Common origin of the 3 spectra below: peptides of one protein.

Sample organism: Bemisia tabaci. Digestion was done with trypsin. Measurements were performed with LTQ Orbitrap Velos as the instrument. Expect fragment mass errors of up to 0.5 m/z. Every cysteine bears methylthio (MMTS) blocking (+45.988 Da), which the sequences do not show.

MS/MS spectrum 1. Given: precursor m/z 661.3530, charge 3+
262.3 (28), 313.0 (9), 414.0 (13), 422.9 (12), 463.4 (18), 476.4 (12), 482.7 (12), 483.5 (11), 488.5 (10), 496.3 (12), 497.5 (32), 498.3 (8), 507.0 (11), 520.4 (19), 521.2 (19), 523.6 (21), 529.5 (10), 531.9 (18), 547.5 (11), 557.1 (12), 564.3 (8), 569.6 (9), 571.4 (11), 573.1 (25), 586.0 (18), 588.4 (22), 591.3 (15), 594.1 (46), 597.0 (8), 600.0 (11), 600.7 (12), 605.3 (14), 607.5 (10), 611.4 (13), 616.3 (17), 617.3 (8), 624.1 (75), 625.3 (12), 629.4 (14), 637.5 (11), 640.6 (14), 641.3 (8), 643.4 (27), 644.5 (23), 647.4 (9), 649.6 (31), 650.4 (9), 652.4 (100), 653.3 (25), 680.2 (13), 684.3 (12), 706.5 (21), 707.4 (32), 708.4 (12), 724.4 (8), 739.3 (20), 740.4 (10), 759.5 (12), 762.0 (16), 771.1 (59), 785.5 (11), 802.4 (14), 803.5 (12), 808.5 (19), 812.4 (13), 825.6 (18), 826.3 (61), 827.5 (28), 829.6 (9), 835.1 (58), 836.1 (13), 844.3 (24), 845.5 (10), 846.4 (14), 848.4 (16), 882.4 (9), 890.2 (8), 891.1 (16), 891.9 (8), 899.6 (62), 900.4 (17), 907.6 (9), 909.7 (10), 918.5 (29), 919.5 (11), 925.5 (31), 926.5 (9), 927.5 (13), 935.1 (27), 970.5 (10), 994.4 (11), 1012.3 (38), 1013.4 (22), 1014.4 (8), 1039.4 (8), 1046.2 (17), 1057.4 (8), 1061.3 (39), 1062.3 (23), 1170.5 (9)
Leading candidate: LAEKELQSASVSDKYWK
Est. probability: 90%
Alternative assignments: none
Peak assignments: 624.1 is y4 or y16+++ | 899.6 is y15++ | 826.3 is y6 | 771.1 is y13++ | 835.1 is y14++ | 1012.3 is y8 | 649.6 is y11++ | 925.5 is y7 | 918.5 is b16++ | 827.5 is y6 iso1 | 935.1 is y16++ | 1013.4 is y8 iso1 | 706.5 is y12++ | 739.3 is y5 | 586.0 is y10++ | 825.6 is b15++ | 812.4 is b7 | 496.3 is y3 | 684.3 is b6 | 571.4 is b5 | 507.0 is y8++ | 529.5 is b10++ | 970.5 is b9 | 740.4 is y5 iso1 | 1170.5 is y10 | 926.5 is y7 iso1 | 1057.4 is b10 | 1039.4 is b10-H2O

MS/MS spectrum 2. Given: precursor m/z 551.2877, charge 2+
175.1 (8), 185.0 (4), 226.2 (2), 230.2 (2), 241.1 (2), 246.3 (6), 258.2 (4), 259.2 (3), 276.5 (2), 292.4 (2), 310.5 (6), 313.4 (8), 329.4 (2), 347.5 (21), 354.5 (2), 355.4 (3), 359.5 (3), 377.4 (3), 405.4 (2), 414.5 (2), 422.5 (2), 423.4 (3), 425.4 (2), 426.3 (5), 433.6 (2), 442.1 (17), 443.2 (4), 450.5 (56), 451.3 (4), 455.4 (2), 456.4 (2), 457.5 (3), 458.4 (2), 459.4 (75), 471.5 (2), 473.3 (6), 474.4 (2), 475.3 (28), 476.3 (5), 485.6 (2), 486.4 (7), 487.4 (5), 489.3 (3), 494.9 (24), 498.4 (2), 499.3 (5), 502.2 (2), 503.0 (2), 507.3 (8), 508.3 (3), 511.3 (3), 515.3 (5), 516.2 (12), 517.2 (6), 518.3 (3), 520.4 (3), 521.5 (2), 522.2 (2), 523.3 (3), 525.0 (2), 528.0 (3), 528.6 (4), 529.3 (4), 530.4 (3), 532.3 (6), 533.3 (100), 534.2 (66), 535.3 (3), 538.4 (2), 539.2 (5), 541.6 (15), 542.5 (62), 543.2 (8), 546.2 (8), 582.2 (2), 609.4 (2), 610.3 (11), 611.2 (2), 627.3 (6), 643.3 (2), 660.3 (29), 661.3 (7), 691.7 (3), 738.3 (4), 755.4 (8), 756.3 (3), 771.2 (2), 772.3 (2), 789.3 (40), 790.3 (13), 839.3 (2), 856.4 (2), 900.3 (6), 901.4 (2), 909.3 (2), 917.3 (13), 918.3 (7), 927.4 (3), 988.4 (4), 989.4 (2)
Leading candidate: IAQENAQTAR
Est. probability: 99%
Alternative assignments: none
Peak assignments: 459.4 is y8++ | 542.5 is p-H2O++ | 789.3 is y7 | 660.3 is y6 | 475.3 is y4 | 494.9 is y9++ | 442.1 is b4 | 917.3 is y8 | 790.3 is y7 iso1 | 610.3 is b6-NH3 | 546.2 is y5 | 175.1 is y1 | 755.4 is b7 | 661.3 is y6 iso1 | 918.3 is y8 iso1 | 627.3 is b6 | 539.2 is b5-NH3 | 476.3 is y4 iso1 | 738.3 is b7-NH3 | 443.2 is b4 iso1 | 988.4 is y9 | 185.0 is b2 | 756.3 is b7 iso1 | 927.4 is b9 | 856.4 is b8 | 611.2 is b6-NH3 iso1 | 989.4 is y9 iso1

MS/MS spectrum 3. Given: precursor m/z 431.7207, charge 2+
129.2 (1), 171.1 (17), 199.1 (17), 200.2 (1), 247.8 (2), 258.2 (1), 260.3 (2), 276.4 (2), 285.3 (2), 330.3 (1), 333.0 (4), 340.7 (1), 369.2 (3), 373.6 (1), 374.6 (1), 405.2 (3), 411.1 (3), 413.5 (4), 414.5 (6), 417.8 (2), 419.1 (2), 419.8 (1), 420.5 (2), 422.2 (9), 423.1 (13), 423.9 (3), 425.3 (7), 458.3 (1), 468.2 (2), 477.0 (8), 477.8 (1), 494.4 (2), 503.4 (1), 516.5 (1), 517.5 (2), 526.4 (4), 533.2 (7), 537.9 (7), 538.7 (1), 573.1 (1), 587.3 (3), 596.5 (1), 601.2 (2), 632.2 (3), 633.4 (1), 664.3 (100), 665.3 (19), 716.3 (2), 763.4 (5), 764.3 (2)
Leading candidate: VVMQEEK
Est. probability: 99%
Alternative assignments: none
Peak assignments: 664.3 is y5 | 665.3 is y5 iso1 | 199.1 is b2 | 171.1 is a2 | 533.2 is y4 | 763.4 is y6 | 587.3 is b5 | 405.2 is y3 | 764.3 is y6 iso1

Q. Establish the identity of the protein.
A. MICOS complex subunit MIC60 (BEMITA_LOCUS7038, A0A9P0ABB7).

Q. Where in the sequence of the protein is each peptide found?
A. VVMQEEK (100-106), IAQENAQTAR (261-270), LAEKELQSASVSDKYWK (312-328).

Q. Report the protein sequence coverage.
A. 34 of its 712 residues (5%).